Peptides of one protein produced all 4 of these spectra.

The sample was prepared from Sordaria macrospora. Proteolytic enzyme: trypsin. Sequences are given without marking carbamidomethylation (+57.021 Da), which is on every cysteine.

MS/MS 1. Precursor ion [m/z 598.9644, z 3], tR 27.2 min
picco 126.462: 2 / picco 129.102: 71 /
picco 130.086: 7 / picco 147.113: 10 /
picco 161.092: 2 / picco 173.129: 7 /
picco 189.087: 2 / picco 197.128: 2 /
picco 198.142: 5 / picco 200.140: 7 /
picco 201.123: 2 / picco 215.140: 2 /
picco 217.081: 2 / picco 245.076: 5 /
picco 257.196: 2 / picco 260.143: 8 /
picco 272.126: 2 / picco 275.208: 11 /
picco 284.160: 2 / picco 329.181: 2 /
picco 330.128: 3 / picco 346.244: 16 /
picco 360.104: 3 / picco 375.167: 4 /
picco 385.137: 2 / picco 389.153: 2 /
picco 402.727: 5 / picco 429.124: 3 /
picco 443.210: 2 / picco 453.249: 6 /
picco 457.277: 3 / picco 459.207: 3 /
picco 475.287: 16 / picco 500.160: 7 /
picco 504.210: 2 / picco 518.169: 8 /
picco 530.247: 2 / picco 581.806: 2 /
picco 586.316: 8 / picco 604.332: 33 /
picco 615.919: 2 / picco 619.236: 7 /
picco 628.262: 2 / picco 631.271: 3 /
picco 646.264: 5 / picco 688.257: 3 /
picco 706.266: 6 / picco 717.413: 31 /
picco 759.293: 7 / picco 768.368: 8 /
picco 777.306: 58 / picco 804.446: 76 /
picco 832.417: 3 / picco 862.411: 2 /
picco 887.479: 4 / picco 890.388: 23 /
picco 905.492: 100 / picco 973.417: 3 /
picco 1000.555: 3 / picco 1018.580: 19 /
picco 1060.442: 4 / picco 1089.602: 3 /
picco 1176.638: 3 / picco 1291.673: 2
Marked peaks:
147.113: y1 +K
275.208: y2 +K
346.244: y3 +A
475.287: y4 +E
604.332: y5 +E
717.413: y6 +L
804.446: y7 +S
402.727: y7^2+
905.492: y8 +T
453.249: y8^2+
1018.580: y9 +L
1089.602: y10 +A
1176.638: y11 +S
1291.673: y12 +D
768.368: y14^2+ +DE
832.417: y15^2+ +K
260.143: b2 +MK
375.167: b3 +D
504.210: b4 +E
619.236: b5 +D
706.266: b6 +S
777.306: b7 +A
389.153: b7^2+
890.388: b8 +L
129.102: y1-H2O
130.086: y1-NH3
257.196: y2-H2O
457.277: y4-H2O
586.316: y5-H2O
887.479: y8-H2O
1000.555: y9-H2O
688.257: b6-H2O
759.293: b7-H2O
973.417: b9-H2O
1060.442: b10-H2O
161.092: internal-TS-CO
173.129: internal-SL-CO
189.087: internal-TS
197.128: internal-LT-H2O
200.140: internal-AK
201.123: internal-SL
215.140: internal-LT
217.081: internal-DE-CO
245.076: internal-DE
329.181: internal-EAK
330.128: internal-EEA
360.104: internal-DED
443.210: internal-LEEA
459.207: internal-SLEE
Putative peptide: MKDEDSALTSLEEAKK (prob. 99%)

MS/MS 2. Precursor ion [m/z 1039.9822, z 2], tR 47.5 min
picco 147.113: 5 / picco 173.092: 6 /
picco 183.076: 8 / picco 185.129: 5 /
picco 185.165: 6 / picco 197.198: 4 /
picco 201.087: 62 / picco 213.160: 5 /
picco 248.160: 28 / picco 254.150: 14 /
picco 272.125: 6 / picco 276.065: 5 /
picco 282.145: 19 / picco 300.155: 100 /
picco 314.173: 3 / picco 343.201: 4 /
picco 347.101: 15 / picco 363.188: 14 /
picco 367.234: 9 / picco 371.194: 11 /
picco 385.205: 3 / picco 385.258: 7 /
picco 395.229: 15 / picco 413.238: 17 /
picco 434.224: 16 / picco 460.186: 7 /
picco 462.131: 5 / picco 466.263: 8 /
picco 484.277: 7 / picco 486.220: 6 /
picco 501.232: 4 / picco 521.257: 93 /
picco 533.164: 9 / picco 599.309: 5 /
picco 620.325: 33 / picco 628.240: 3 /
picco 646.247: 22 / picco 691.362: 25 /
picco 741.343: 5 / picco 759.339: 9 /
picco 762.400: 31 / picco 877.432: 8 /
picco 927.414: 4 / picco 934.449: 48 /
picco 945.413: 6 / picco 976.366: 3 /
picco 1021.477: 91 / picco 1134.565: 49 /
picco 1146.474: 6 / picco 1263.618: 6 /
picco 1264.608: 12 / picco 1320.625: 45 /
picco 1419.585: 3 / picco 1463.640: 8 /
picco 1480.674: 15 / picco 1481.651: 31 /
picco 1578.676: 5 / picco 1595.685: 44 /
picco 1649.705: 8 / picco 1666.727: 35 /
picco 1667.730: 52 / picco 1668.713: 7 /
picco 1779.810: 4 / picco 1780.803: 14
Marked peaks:
147.113: y1 +K
248.160: y2 +T
363.188: y3 +D
434.224: y4 +A
521.257: y5 +S
620.325: y6 +V
691.362: y7 +A
762.400: y8 +A
877.432: y9 +D
934.449: y10 +G
1021.477: y11 +S
1134.565: y12 +L
1263.618: y13 +E
1320.625: y14 +G
1595.685: y16 +DC
1666.727: y17 +A
1779.810: y18 +I
201.087: b2 +EA
300.155: b3 +V
413.238: b4 +I
484.277: b5 +A
599.309: b6 +D
759.339: b7 +C
1463.640: y15-NH3
1649.705: y17-NH3
183.076: b2-H2O
282.145: b3-H2O
395.229: b4-H2O
466.263: b5-H2O
173.092: a2
185.129: internal-IA
185.165: internal-VI-CO
213.160: internal-VI
276.065: internal-DC
347.101: internal-ADC
460.186: internal-IADC
462.131: internal-DCGE
1667.730: y17 isotope
Putative peptide: EAVIADCGELSGDAAVSADTK (prob. 99%)

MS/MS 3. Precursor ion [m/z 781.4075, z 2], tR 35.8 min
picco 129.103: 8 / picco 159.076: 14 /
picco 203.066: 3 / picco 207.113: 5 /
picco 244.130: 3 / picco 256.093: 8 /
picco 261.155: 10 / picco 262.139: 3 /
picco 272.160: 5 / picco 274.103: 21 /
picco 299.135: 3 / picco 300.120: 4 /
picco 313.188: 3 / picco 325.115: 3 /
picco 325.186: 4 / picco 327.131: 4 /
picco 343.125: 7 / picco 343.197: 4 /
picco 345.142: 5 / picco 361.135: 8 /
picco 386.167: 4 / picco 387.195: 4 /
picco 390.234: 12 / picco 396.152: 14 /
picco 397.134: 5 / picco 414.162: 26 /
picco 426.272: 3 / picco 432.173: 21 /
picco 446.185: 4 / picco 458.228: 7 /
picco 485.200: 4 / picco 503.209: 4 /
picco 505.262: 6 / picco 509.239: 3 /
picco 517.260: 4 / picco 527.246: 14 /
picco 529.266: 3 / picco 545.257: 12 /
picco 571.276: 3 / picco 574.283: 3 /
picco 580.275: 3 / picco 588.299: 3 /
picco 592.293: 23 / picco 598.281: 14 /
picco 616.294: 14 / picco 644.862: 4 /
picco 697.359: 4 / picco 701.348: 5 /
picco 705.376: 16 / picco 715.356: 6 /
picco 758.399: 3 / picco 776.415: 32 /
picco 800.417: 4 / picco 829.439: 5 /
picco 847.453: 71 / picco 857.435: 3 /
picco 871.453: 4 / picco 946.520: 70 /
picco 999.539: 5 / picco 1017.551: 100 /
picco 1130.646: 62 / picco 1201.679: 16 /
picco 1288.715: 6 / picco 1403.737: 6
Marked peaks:
262.139: y2 +DK
390.234: y3 +K
505.262: y4 +D
592.293: y5 +S
705.376: y6 +I
776.415: y7 +A
847.453: y8 +A
946.520: y9 +V
1017.551: y10 +A
1130.646: y11 +L
1201.679: y12 +A
1288.715: y13 +S
644.862: y13^2+
1403.737: y14 +D
159.076: b2 +SA
274.103: b3 +D
361.135: b4 +S
432.173: b5 +A
545.257: b6 +L
616.294: b7 +A
715.356: b8 +V
857.435: b10 +AA
129.103: y1-H2O
244.130: y2-H2O
574.283: y5-H2O
758.399: y7-H2O
829.439: y8-H2O
999.539: y10-H2O
256.093: b3-H2O
343.125: b4-H2O
414.162: b5-H2O
527.246: b6-H2O
598.281: b7-H2O
517.260: a6
588.299: a7
203.066: internal-DS
272.160: internal-SAL
313.188: internal-AVAA
343.197: internal-SALA
345.142: internal-ADSA
446.185: internal-SDKD
Putative peptide: SADSALAVAAISDKDK (prob. 99%)

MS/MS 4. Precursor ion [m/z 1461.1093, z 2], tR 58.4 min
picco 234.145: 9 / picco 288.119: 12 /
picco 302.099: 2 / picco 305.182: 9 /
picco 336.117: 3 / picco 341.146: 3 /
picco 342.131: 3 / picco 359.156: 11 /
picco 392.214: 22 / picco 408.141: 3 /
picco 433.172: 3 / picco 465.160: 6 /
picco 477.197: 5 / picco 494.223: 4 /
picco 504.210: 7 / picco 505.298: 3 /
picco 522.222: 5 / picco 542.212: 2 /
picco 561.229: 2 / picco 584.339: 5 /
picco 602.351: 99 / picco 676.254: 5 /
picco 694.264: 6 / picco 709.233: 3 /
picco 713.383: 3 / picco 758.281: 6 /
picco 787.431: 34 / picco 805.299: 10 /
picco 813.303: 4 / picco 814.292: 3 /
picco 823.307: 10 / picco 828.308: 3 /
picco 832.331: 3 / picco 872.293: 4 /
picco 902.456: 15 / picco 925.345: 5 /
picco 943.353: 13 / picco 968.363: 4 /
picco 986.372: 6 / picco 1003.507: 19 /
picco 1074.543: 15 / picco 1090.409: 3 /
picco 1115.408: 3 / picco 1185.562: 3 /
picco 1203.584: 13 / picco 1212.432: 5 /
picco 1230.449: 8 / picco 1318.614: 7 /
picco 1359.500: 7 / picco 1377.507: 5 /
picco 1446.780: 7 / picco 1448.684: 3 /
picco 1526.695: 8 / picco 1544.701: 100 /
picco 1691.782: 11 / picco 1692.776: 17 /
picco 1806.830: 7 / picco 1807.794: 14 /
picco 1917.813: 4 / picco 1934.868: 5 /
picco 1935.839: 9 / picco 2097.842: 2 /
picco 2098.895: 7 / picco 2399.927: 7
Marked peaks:
234.145: y2 +SK
305.182: y3 +A
392.214: y4 +S
505.298: y5 +L
602.351: y6 +P
787.431: y8 +GQ
902.456: y9 +D
1003.507: y10 +T
1074.543: y11 +A
1203.584: y12 +E
1318.614: y13 +D
1544.701: y15 +PE
1691.782: y16 +F
1935.839: y18 +ED
2098.895: y19 +Y
288.119: b3 +TAD
359.156: b4 +A
522.222: b5 +Y
694.264: b7 +GD
823.307: b8 +E
986.372: b9 +Y
1115.408: b10 +E
1230.449: b11 +D
1377.507: b12 +F
584.339: y6-H2O
713.383: y7-NH3
1185.562: y12-H2O
1526.695: y15-H2O
1917.813: y18-H2O
341.146: b4-H2O
504.210: b5-H2O
561.229: b6-H2O
676.254: b7-H2O
805.299: b8-H2O
968.363: b9-H2O
1212.432: b11-H2O
1359.500: b12-H2O
494.223: a5
302.099: internal-GDE
336.117: internal-YGD
342.131: internal-PED
408.141: internal-DEY
465.160: internal-YGDE
542.212: internal-PEDEA
1692.776: y16 isotope
Putative peptide: TADAYGDEYEDFPEDEATDGQPLSASK (prob. 99%)

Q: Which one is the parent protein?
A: peptidylprolyl isomerase (SMACR_06278, A0A8S9A301).

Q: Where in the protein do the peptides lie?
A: EAVIADCGELSGDAAVSADTK (170-190), TADAYGDEYEDFPEDEATDGQPLSASK (191-217), SADSALAVAAISDKDK (296-311), MKDEDSALTSLEEAKK (325-340).

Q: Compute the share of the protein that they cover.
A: 80 of 375 residues; coverage 21%.